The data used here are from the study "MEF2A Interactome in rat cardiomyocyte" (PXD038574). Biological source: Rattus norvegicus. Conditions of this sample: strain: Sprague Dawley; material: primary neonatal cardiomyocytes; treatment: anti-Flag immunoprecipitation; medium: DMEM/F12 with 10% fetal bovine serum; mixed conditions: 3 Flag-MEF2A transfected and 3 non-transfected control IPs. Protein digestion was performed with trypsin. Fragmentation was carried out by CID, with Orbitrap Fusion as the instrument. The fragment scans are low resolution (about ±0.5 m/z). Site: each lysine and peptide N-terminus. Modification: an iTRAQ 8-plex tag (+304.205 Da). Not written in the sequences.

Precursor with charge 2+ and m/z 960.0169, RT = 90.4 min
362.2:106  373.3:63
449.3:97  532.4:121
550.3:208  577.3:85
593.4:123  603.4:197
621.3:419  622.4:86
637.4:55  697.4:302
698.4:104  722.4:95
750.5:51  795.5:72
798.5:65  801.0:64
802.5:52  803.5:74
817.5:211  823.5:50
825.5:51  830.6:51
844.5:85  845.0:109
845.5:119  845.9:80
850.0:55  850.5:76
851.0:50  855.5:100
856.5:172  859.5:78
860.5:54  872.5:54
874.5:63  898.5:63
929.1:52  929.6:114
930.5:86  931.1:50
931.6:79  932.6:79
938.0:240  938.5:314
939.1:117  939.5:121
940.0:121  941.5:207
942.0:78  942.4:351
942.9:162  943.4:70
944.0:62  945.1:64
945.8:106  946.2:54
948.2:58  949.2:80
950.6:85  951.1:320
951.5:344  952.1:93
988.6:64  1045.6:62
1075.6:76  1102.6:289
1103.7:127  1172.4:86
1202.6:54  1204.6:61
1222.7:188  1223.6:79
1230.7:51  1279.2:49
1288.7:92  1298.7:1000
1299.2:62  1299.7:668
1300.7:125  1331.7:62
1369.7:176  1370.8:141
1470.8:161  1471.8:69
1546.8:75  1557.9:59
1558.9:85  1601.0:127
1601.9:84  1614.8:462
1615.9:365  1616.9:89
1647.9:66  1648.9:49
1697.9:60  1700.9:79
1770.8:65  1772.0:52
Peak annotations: 373.3 [y3]; 697.4 [y6]; 844.5 [y7]; 1045.6 [y10]; 1102.6 [y11]; 1298.7 [y13]; 1369.7 [y14]; 1470.8 [y15]; 1557.9 [y16]; 362.2 [b1]; 449.3 [b2]; 550.3 [b3]; 621.3 [b4]; 817.5 [b6]; 874.5 [b7]; 1075.6 [b10]; 1222.7 [b11]; 1546.8 [b14]; 1647.9 [b15]; 532.4 [b3-H2O]; 603.4 [b4-H2O]; 856.5 [b7-H2O]; 1204.6 [b11-H2O]; 593.4 [a4]; 951.1 [precursor-H2O++]; 622.4 [b4 13C]; 698.4 [y6 13C]; 1103.7 [y11 13C]; 1223.6 [b11 13C]; 1370.8 [y14 13C]; 1471.8 [y15 13C]; 1648.9 [b15 13C]
Best hit: GSTAPVGGGSFPNITPR
P(correct): 99%
Modified residues: only the fixed ones
Formula: C77[13C]7H135N24[15N]O26
Monoisotopic mass: 1918.0215 Da
Explained intensity: 41%
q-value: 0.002
Precursor neutral mass: 1918.019 Da
Order taken from the database: P5-V6, G8-S10, P12-I14, P16-R17